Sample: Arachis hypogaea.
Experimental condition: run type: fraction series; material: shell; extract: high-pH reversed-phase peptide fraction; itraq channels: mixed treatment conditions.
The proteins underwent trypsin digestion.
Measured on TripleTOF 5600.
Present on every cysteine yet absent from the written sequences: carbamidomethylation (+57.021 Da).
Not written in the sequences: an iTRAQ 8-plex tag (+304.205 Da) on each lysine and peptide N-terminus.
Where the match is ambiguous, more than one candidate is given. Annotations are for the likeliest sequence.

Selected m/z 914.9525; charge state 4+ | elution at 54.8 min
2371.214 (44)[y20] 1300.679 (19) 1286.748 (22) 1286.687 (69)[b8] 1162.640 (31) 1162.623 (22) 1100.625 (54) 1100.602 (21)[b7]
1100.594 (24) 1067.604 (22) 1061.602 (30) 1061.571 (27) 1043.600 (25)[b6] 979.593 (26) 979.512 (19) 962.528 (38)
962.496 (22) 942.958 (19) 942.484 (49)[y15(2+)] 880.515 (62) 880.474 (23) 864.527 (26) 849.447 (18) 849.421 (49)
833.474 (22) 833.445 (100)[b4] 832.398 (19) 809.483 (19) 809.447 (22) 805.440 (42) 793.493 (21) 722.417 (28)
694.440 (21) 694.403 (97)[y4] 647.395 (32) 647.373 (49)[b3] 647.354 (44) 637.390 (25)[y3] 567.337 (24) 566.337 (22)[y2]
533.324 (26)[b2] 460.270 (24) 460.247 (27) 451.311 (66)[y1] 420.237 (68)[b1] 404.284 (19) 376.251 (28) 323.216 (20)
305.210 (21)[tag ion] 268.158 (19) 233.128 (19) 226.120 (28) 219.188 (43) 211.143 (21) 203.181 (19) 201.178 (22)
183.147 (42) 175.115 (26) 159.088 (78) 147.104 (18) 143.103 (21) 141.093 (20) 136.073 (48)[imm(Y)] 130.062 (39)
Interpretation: DINWPLGWPIGGYPGPQGPYYCGIGADK, probability 90%
Formula: C157[13C]14H246N40[15N]2O45S
Bonds covered: 12 of 27
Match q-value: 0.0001
Protein match: Glutamine synthetase (Ahy_B05g075516, A0A444Z1D2)
Protein's organism: Arachis hypogaea
Observed mass: 3655.781 Da
Order not fixed by the main ion series: P5-L6, P9-Y13, P14-I24
Likely interfering peptide: ATEDQLVTPWSFSVASGYTLLR (3+), giving 722.417 = y6, 809.447 = y7, 849.421 = b5, 1162.623 = b8